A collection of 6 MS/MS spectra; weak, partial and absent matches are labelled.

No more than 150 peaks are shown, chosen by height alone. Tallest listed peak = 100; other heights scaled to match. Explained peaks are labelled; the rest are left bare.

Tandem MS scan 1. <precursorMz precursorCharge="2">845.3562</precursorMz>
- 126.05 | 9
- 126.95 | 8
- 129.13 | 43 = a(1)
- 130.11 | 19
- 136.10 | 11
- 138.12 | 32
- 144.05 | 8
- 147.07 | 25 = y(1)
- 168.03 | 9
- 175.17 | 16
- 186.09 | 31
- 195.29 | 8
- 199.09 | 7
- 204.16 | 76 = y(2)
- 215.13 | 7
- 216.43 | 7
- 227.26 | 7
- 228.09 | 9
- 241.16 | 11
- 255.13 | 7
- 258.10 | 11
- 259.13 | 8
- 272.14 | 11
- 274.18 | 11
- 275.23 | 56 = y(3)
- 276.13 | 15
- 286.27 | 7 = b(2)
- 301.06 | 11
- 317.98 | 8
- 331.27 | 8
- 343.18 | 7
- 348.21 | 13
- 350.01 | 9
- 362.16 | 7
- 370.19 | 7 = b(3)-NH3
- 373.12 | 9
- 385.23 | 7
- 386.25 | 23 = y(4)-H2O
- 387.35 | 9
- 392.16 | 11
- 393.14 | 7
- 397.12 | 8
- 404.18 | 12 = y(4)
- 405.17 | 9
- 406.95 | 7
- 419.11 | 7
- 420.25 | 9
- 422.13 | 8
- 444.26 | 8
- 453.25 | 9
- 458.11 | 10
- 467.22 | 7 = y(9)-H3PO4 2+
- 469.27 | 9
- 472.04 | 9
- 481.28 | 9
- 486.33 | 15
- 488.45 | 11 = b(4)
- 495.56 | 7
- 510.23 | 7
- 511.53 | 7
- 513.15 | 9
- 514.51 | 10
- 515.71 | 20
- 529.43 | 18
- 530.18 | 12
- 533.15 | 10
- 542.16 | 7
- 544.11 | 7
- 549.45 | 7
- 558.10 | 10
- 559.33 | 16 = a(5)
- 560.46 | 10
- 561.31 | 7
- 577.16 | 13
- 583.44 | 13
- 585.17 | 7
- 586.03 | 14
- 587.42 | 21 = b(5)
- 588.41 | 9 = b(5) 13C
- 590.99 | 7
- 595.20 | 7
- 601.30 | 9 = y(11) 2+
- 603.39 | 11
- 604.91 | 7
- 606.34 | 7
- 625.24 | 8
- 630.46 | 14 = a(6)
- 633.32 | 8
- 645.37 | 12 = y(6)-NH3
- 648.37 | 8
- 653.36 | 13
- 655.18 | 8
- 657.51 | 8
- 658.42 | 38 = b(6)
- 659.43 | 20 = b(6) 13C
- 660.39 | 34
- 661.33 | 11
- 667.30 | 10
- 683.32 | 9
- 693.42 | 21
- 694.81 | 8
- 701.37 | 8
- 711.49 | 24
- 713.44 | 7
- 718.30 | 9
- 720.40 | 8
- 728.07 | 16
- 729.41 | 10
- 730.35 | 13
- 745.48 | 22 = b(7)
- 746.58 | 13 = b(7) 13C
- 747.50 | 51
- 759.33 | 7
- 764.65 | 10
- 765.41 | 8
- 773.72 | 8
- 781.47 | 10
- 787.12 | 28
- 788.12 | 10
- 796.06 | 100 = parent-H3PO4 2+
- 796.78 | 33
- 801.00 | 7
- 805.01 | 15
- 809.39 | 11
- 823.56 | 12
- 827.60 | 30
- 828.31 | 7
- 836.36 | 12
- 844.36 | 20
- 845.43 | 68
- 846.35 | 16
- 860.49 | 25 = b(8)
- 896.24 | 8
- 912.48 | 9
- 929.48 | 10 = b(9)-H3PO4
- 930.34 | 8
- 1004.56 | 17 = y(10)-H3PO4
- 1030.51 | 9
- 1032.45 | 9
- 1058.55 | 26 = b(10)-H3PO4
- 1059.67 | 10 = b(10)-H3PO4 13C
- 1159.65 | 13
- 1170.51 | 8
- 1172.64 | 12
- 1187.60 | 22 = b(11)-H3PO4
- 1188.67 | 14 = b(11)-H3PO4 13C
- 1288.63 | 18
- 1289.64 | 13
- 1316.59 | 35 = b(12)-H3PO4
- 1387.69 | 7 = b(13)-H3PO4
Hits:
#1 RETTVASDS(ph)EEEAGK via the M+1 peak: near certain
Measured neutral mass: 1688.698 Da (M+1 peak)

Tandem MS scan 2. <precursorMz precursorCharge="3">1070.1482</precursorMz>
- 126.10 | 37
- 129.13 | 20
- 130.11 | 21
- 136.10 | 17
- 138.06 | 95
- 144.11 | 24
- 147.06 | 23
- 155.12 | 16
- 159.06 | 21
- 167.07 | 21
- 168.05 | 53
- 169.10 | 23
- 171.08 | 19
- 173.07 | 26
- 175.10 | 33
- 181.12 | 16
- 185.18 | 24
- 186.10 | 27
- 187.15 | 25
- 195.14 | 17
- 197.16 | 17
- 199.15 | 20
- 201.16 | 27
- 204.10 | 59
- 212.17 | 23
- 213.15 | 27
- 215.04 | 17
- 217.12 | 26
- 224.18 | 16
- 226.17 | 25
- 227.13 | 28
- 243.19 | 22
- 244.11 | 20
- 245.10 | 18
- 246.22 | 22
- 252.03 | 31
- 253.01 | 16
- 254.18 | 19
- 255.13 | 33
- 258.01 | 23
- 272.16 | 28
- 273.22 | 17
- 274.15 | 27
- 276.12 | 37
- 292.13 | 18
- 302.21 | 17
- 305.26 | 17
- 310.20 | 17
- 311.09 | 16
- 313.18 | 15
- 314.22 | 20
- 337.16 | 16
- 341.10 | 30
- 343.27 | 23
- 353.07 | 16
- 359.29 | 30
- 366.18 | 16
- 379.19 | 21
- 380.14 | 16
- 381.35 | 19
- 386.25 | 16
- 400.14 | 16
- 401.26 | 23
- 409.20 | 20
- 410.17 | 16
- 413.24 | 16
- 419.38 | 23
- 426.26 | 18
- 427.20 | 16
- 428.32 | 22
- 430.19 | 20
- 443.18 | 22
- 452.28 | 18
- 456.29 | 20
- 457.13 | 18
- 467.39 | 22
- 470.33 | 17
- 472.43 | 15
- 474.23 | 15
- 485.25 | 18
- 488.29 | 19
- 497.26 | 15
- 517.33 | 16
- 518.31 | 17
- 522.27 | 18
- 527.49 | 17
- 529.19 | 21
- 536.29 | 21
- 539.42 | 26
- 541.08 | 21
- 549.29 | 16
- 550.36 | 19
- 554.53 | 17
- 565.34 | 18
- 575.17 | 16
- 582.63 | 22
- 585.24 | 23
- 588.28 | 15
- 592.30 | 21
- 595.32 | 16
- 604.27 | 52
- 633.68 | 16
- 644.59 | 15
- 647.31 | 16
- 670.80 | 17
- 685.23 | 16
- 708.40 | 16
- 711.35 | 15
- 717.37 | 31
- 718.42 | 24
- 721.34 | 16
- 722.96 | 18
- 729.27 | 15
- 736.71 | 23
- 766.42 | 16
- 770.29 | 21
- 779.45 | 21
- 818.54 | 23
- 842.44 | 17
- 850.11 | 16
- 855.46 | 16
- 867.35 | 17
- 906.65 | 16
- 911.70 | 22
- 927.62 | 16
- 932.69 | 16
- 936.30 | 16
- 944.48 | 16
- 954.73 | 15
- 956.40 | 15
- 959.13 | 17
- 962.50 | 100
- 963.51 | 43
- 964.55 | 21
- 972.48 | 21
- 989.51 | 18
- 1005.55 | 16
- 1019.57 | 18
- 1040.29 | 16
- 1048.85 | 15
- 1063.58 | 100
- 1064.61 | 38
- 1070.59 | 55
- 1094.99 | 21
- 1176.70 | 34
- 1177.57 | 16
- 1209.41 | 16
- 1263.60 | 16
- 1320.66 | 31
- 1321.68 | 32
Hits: not identified
Measured neutral mass: 3207.423 Da

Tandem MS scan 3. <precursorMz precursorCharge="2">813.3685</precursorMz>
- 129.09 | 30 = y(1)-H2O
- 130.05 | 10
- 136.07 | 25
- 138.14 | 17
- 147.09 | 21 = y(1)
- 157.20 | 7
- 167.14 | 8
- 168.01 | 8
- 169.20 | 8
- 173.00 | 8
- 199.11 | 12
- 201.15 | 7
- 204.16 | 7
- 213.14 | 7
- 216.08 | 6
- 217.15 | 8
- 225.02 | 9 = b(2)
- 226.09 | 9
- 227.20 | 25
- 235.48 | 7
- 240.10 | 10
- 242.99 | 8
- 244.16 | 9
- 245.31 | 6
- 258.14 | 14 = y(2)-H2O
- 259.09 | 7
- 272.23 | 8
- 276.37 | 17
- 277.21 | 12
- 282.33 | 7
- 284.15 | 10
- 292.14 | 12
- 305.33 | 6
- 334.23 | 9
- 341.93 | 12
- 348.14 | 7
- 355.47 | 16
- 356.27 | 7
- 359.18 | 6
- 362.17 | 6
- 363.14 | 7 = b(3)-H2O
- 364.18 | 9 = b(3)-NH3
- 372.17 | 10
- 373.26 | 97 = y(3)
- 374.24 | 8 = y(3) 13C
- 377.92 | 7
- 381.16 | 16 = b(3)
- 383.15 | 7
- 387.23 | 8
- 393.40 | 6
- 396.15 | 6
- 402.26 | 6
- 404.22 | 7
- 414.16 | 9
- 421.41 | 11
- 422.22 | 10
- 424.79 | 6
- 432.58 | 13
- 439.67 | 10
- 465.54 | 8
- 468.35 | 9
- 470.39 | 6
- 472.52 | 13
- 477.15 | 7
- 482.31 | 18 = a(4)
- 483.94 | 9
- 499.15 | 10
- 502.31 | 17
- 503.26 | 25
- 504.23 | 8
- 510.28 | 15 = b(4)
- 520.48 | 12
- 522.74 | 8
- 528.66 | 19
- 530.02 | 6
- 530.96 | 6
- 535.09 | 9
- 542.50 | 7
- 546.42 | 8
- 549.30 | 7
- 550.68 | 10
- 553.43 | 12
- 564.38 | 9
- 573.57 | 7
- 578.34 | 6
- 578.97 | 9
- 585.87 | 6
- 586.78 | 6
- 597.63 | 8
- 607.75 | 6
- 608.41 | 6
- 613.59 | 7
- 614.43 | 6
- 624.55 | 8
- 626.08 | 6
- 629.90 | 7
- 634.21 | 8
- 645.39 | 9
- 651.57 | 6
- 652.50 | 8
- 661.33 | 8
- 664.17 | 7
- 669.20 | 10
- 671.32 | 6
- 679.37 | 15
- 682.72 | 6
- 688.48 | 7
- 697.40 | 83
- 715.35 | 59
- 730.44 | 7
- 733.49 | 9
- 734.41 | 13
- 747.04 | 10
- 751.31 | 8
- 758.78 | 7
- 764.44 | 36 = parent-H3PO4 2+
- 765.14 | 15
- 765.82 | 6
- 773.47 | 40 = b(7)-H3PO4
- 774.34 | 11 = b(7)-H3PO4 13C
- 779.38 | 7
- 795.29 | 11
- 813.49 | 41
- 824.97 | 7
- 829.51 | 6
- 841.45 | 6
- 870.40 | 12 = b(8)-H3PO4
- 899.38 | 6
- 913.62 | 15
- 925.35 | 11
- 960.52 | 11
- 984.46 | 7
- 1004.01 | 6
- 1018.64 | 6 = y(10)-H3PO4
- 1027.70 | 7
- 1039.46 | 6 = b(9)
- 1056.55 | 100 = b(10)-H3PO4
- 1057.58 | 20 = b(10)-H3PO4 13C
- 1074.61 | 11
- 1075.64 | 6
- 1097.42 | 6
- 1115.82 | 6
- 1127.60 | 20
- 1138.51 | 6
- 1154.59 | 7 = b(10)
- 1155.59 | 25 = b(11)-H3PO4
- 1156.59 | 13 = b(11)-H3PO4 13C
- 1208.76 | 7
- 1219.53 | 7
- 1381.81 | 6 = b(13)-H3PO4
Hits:
#1 SHREPPS(ph)PADVPEK: near certain
Measured neutral mass: 1624.722 Da

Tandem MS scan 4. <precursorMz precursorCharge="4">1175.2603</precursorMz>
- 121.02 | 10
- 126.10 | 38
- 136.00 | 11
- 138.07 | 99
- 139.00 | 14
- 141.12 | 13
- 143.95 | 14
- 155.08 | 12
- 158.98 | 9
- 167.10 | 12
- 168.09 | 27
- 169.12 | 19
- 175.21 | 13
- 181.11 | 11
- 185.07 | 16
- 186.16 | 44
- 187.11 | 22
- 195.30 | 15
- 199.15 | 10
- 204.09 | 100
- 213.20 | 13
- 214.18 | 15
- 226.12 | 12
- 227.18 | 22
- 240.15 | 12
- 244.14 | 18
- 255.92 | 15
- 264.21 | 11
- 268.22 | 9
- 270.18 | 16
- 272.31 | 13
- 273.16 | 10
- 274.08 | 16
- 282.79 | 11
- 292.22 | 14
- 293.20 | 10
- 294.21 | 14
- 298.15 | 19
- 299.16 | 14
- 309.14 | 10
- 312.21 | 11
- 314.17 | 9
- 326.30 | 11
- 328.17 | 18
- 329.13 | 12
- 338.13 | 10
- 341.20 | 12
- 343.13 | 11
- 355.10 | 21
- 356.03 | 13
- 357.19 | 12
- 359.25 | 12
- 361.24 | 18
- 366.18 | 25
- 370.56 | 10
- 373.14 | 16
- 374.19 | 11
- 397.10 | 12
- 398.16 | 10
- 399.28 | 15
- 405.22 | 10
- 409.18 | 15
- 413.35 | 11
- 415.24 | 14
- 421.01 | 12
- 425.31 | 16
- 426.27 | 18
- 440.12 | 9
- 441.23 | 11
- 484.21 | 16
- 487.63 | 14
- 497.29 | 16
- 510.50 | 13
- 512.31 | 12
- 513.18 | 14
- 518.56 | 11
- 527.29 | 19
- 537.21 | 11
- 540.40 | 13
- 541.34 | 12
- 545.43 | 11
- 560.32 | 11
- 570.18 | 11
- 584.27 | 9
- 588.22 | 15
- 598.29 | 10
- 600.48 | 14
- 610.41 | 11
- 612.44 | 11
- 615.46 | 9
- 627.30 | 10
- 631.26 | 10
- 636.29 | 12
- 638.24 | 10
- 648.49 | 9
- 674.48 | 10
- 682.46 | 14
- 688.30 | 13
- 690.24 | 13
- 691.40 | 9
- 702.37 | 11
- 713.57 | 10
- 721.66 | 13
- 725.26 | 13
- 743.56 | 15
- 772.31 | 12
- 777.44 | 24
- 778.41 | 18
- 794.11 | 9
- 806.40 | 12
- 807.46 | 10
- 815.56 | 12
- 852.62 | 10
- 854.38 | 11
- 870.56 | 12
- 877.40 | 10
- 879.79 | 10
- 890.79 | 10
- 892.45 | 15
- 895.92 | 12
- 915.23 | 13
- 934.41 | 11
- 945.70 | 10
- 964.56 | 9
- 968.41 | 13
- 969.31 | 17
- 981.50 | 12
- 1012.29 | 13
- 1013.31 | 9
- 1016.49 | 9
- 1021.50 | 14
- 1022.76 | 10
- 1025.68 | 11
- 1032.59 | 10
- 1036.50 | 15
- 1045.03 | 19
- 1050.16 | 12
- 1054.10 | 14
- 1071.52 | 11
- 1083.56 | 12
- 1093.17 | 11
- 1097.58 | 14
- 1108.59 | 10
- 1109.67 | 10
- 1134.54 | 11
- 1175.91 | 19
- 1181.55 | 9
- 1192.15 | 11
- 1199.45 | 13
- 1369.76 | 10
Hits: no peptide assigned
Measured neutral mass: 4697.012 Da

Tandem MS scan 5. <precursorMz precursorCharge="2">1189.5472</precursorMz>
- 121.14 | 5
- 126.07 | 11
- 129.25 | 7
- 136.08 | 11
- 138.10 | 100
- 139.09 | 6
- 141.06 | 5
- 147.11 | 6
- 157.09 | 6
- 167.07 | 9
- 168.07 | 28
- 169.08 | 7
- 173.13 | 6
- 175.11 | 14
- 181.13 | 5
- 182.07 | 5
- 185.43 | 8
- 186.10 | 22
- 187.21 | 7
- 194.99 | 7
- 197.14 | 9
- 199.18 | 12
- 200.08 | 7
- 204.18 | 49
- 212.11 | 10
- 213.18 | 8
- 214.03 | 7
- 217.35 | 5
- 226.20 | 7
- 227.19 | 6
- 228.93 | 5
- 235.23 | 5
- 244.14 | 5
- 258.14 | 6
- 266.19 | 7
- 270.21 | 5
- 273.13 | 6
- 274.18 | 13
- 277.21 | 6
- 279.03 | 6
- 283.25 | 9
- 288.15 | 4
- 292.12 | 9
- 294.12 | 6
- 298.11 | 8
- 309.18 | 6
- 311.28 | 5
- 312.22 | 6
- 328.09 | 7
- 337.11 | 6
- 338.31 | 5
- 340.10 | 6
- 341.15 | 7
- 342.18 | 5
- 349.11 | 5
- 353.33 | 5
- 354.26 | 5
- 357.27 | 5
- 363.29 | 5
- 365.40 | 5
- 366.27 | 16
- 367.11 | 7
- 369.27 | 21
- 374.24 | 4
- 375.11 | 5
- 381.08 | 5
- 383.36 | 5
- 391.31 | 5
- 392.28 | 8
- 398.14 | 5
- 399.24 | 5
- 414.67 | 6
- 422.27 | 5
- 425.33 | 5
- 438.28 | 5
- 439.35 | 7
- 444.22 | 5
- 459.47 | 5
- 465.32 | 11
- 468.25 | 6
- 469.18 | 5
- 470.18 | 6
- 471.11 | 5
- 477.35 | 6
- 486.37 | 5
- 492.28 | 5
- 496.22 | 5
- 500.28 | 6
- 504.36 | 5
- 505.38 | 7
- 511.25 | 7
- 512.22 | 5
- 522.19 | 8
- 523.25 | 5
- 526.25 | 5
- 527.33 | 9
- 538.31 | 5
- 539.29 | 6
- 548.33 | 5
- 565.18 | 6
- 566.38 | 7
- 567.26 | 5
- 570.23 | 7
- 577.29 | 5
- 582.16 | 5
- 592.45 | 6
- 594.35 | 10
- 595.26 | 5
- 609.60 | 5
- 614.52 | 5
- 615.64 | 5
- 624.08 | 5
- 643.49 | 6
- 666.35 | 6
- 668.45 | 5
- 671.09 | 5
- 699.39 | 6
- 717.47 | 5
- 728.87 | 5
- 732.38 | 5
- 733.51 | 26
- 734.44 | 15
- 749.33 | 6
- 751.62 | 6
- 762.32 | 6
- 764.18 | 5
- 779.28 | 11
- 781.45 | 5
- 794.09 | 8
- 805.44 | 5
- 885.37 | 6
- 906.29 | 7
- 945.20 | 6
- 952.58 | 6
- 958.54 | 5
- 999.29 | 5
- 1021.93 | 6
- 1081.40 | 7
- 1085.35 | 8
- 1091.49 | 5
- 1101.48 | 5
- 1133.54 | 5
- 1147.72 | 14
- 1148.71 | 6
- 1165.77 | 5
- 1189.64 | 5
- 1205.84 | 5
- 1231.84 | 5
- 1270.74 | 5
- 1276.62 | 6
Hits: no reliable match
Measured neutral mass: 2377.080 Da

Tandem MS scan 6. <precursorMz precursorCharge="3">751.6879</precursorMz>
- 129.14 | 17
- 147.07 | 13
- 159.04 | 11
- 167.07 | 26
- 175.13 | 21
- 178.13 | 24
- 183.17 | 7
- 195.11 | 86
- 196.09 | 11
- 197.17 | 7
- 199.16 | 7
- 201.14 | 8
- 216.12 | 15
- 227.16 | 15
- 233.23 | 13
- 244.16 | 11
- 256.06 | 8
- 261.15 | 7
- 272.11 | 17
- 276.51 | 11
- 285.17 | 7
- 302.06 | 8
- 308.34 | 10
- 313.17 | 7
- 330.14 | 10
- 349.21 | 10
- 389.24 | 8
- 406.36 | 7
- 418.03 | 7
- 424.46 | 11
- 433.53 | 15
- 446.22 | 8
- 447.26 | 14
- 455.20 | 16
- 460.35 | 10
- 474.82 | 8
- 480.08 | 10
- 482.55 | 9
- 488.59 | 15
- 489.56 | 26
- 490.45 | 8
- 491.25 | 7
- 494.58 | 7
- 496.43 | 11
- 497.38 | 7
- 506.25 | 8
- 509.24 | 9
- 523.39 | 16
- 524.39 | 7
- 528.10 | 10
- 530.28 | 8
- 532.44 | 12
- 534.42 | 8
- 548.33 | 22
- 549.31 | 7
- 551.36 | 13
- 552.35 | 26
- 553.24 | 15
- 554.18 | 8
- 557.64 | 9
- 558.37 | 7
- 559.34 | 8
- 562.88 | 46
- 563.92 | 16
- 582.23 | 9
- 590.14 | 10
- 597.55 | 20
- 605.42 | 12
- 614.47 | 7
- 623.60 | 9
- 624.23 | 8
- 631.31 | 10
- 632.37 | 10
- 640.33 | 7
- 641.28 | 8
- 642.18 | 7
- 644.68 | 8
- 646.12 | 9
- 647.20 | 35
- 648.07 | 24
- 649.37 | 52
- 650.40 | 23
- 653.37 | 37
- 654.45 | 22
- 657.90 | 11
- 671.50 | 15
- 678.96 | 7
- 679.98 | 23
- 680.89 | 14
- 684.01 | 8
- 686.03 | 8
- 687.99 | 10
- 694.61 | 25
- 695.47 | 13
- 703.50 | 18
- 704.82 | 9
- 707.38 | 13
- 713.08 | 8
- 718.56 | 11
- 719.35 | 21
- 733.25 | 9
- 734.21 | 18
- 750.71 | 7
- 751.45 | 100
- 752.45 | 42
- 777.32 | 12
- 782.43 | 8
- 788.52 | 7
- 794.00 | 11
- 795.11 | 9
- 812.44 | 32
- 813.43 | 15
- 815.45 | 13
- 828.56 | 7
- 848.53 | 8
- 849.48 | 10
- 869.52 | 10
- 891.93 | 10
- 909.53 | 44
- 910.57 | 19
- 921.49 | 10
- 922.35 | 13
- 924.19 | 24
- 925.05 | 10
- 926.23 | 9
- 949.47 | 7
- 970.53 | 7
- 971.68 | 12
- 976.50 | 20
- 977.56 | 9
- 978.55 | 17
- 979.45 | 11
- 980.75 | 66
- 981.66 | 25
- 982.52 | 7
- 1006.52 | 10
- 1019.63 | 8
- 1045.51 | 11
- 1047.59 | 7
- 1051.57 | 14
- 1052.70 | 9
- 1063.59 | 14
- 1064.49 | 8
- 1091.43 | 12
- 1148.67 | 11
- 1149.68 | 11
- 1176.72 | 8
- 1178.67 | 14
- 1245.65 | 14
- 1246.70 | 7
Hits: not identified
Measured neutral mass: 2252.042 Da

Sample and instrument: Material from Mus musculus was analysed. The instrument used was Orbitrap Fusion Lumos. Fragment masses are of low resolution, good to about 0.5 m/z.